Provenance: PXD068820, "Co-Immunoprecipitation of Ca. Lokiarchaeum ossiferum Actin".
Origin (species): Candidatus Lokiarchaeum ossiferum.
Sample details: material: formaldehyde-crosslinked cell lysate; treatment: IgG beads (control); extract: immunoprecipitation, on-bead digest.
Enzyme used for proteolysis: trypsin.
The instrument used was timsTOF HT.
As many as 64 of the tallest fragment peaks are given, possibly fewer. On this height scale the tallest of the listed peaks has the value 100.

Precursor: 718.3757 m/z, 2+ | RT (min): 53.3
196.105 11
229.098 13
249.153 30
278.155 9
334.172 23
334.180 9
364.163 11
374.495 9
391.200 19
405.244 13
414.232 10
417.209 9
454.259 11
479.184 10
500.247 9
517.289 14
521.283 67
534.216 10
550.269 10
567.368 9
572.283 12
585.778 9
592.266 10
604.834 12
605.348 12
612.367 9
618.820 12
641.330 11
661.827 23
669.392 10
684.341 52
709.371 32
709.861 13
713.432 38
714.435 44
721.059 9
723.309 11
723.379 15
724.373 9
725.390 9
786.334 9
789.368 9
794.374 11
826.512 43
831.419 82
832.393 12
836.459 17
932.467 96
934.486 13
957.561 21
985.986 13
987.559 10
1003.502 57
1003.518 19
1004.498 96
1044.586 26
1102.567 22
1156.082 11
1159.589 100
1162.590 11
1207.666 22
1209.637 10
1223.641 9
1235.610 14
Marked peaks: y4 at 521.283 | y5 at 684.341 | y6 at 831.419 | y7 at 932.467 | y8 at 1003.502 | y9 at 1102.567 | y10 at 1159.589 | y11^2 at 661.827 | b3 at 334.172 | p-H2O^2 at 709.371 | p-NH3^2 at 709.861 | internal YGVA at 391.200
Peptide call: IYGVATFYAQFR - 99%
Chemical formula: C70H98N16O17
Monoisotopic mass: 1434.7296 Da
Precursor mass error: +5.1 ppm
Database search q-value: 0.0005
Protein match: NADH-quinone oxidoreductase subunit NuoE (NEF87_001207, A0ABY6HPU9)
Protein's organism: Candidatus Lokiarchaeum
Observed mass: 1434.737 Da
Residues the ladder does not order: A9-R12